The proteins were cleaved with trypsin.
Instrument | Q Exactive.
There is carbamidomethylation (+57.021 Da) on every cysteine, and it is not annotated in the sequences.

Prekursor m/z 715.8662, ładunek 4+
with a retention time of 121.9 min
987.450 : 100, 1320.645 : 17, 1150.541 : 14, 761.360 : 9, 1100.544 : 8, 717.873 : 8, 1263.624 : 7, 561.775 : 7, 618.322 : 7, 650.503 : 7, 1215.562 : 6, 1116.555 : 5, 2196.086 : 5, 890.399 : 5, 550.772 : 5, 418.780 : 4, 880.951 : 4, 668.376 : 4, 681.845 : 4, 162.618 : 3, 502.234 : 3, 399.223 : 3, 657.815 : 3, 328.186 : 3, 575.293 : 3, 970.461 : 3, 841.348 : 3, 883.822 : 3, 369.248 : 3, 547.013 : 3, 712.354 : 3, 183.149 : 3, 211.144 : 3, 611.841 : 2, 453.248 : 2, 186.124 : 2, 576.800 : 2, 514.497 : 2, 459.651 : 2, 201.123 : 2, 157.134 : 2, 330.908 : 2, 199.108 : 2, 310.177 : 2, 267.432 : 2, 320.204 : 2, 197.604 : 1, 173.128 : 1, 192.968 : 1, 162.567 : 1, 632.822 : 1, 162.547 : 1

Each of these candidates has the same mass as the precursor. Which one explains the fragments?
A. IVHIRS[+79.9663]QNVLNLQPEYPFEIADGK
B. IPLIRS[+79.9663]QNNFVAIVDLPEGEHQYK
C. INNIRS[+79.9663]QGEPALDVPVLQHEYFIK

Answer: B
A count of matched b and y ions gives 0 for A, 14 for B and 0 for C.

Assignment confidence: 0.99
Peaks accounted for: y8+ = 987.450, y6+ = 761.360, y9+ = 1100.544, b10+ = 1263.624, y10+ = 1215.562, b9+ = 1116.555, y7+ = 890.399, y9++ = 550.772, b15++ = 880.951, b12-H3PO4++ = 668.376, b11++ = 681.845, internal AIVD = 399.223, y11++ = 657.815, internal IVD = 328.186, y4+ = 575.293, a2+ = 183.149, b2+ = 211.144, y2+ = 310.177